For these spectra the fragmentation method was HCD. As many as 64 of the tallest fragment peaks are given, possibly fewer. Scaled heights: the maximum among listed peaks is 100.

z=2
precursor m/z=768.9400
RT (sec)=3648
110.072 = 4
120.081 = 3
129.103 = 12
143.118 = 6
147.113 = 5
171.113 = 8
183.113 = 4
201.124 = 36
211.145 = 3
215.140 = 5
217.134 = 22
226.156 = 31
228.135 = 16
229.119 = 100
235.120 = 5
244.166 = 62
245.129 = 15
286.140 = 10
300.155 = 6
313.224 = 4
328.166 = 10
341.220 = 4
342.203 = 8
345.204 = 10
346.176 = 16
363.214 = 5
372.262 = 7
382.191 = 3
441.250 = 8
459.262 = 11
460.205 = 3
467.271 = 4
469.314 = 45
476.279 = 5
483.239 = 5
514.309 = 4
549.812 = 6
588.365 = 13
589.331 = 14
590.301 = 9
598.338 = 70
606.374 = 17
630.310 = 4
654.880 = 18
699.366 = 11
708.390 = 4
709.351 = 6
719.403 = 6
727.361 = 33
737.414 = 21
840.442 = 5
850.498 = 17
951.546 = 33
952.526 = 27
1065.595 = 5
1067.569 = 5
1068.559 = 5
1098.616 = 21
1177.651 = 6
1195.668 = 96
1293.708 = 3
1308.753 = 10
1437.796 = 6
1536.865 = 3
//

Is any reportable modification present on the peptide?
The answer is no.

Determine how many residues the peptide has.
Residues: 13.

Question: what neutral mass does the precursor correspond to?
That works out to 1535.865 Da: (m/z − 1.00728) × 2.

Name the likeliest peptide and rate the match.
VELPFTLMHPKPK (near certain)

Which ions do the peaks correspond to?
147.113	y1
244.166	y2
372.262	y3
469.314	y4
606.374	y5
737.414	y6
850.498	y7
951.546	y8
476.279	y8 2+
1098.616	y9
549.812	y9 2+
1195.668	y10
598.338	y10 2+
1308.753	y11
654.880	y11 2+
1437.796	y12
719.403	y12 2+
229.119	b2
342.203	b3
1068.559	b9
1293.708	b11
129.103	y1-H2O
226.156	y2-H2O
467.271	y8-H2O 2+
1177.651	y10-H2O
589.331	y10-H2O 2+
201.124	a2
1536.865	precursor
211.145	internal LP
215.140	internal TL
217.134	internal PF-CO
235.120	internal HP
245.129	internal PF
328.166	internal PFT-H2O
346.176	internal PFT
363.214	internal HPK
382.191	internal LMH
459.262	internal LPFT
483.239	internal TLMH
590.301	internal PFTLM
727.361	internal PFTLMH
110.072	Imm-H
120.081	Imm-F

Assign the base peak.
The peak at m/z 229.119 is b2: the first 2 residues (VE), charge 1+.